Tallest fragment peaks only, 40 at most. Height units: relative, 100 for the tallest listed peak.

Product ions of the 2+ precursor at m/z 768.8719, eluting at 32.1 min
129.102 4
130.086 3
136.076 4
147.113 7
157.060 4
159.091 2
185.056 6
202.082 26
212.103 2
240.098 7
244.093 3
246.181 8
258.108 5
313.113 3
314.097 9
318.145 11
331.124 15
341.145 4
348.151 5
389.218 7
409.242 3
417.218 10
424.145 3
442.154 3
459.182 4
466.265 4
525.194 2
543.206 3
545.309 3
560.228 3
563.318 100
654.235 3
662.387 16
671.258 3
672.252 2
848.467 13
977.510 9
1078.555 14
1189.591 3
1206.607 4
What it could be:
#1 SNEQTEWVPGYVK: 0.99
Modified residues: none
Elemental formula: C69H101N17O23
Matched intensity: 87%
Bonds covered: 11 of 12
Matched peaks:
563.318 → y5
202.082 → b2
662.387 → y6
331.124 → b3
1078.555 → y9
848.467 → y7
318.145 → internal PGY
314.097 → b3-NH3
977.510 → y8
246.181 → y2
147.113 → y1
240.098 → internal EQ-H2O
185.056 → b2-NH3
258.108 → internal EQ
466.265 → y4
459.182 → b4
129.102 → y1-H2O
1206.607 → y10
136.076 → imm. Y
313.113 → b3-H2O
543.206 → b5-NH3
442.154 → b4-NH3
1189.591 → y10-NH3
130.086 → y1-NH3
560.228 → b5
671.258 → b6-H2O
244.093 → internal NE
409.242 → y3
159.091 → imm. W
672.252 → b6-NH3

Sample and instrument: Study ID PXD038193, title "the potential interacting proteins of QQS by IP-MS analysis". Organism(s): Arabidopsis thaliana. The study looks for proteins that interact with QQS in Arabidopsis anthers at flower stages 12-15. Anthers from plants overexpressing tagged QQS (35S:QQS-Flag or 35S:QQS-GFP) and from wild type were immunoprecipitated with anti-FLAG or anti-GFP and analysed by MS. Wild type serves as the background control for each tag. Recorded for this sample: material: anthers; time: flower stage 12-15; genotype: wild type; extract: anti-FLAG immunoprecipitation. Digestion protease: trypsin. The fragmentation method was HCD, and the measurements were made on LTQ.